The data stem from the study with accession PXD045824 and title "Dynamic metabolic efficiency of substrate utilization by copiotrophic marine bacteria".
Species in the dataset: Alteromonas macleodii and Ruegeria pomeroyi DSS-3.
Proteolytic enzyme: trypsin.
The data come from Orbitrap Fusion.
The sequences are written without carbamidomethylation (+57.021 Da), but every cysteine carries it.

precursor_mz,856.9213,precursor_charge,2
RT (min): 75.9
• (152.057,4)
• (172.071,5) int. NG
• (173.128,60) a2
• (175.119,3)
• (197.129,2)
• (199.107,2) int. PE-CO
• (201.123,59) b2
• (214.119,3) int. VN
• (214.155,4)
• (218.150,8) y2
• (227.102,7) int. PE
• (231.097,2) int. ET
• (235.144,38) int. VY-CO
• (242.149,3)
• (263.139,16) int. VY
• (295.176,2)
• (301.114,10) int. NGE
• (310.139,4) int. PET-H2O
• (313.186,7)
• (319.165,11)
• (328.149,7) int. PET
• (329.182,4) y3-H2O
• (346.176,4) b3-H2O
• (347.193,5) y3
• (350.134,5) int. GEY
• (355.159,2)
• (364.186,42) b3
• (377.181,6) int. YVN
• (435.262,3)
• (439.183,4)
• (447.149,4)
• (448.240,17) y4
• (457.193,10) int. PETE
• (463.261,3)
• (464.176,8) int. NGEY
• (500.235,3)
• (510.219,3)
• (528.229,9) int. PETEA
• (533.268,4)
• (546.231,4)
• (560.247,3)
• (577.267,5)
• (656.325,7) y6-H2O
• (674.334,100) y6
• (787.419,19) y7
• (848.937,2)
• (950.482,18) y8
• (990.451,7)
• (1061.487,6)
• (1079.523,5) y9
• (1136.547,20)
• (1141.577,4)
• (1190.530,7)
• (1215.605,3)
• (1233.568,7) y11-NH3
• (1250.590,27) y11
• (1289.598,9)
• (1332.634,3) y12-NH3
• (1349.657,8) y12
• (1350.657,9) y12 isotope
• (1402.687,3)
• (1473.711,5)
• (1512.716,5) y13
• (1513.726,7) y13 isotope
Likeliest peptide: TVYVNGEYLPETEAK
How sure: 99%
PTMs: none
Chemical formula: C77H117N17O27
Calculated monoisotopic mass: 1711.8305 Da
Mass error: -1.4 ppm
Bonds covered: 10 of 14
Protein: Probable branched-chain-amino-acid aminotransferase (SPO3604, Q5LMF9)
Taxon: Ruegeria pomeroyi
Measured neutral mass: 1711.828 Da